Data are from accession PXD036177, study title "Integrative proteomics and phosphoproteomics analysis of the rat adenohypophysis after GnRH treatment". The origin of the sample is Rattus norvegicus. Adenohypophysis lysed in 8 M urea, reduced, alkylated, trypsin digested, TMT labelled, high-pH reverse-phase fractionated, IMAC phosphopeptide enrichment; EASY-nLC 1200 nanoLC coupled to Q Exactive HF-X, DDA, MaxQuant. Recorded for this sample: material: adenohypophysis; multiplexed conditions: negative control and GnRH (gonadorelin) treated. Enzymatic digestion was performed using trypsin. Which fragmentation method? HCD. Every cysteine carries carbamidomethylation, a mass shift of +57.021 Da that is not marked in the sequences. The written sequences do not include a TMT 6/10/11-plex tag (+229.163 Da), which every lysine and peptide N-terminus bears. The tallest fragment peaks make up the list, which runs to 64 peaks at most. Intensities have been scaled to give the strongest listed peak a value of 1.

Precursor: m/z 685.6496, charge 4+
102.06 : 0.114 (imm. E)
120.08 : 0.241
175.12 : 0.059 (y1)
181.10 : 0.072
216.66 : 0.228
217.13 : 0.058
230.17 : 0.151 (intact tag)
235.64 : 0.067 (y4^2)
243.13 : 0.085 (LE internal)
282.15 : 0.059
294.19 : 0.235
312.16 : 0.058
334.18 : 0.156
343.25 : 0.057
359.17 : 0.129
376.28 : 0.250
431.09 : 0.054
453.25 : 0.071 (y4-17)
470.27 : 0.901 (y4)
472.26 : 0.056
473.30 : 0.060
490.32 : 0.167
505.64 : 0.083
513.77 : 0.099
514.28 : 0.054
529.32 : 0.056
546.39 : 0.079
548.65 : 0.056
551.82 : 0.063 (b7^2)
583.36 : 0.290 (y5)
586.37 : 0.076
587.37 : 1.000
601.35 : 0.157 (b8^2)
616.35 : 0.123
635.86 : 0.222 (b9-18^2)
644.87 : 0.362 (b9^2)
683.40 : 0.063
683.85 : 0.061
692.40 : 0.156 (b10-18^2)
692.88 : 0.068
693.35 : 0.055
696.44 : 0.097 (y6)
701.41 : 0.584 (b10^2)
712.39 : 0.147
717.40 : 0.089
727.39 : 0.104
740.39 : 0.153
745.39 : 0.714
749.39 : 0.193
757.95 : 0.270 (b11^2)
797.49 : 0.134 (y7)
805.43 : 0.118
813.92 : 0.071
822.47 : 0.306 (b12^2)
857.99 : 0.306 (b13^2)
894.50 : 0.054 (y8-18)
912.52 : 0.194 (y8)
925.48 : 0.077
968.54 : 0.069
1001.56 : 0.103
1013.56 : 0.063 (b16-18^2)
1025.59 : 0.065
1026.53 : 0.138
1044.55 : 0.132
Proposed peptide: KEGNASGVSLLEALDTILPPTR
Conf.: confident, 99%
Formula: C115[13C]8H209N29[15N]2O38
Error: +4.0 ppm
Bonds covered: 13 of 21
Neutral mass: 2738.569 Da
Residues the ladder does not order: K1-G7, P19-T21